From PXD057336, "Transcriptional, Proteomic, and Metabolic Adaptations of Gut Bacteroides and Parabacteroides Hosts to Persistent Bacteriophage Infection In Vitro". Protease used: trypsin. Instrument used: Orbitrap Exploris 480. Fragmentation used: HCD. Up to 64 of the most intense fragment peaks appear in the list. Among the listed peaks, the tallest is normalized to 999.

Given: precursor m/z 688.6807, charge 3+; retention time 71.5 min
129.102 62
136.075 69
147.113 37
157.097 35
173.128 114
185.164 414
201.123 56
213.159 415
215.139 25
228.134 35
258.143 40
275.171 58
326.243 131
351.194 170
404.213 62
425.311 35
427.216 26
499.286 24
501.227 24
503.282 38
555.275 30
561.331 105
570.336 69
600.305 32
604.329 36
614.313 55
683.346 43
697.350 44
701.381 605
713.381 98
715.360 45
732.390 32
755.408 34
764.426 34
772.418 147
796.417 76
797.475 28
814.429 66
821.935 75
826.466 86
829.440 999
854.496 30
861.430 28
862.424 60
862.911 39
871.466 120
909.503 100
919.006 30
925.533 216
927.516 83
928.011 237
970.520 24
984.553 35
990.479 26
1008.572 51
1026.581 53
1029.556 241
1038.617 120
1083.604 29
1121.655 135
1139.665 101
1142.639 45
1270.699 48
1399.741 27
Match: LVGAPPGYVGYEEGGQLTEK
Confidence: strong, 90%
Molecular formula: C93H142N22O31
Precursor error: -0.4 ppm
Order not fixed by the main ion series: L1-V2, G3-A4, P5-Y8, V9-Y11, G14-E19
Identified fragments:
129.102 62 y1-H2O
136.075 69 imm. Y
147.113 37 y1
157.097 35 ?
173.128 114 ?
185.164 414 a2
201.123 56 ?
213.159 415 b2
215.139 25 ?
228.134 35 ?
258.143 40 y2-H2O
275.171 58 ?
326.243 131 ?
351.194 170 ?
404.213 62 ?
425.311 35 ?
427.216 26 ?
499.286 24 ?
501.227 24 ?
503.282 38 ?
555.275 30 ?
561.331 105 ?
570.336 69 ?
600.305 32 ?
604.329 36 ?
614.313 55 ?
683.346 43 ?
697.350 44 ?
701.381 605 ?
713.381 98 ?
715.360 45 y7-NH3
732.390 32 y7
755.408 34 b8
764.426 34 ?
772.418 147 ?
796.417 76 ?
797.475 28 ?
814.429 66 ?
821.935 75 ?
826.466 86 ?
829.440 999 ?
854.496 30 ?
861.430 28 y8
862.424 60 y16++
862.911 39 ?
871.466 120 ?
909.503 100 ?
919.006 30 ?
925.533 216 ?
927.516 83 ?
928.011 237 ?
970.520 24 ?
984.553 35 ?
990.479 26 y9
1008.572 51 ?
1026.581 53 ?
1029.556 241 ?
1038.617 120 ?
1083.604 29 ?
1121.655 135 ?
1139.665 101 ?
1142.639 45 ?
1270.699 48 ?
1399.741 27 ?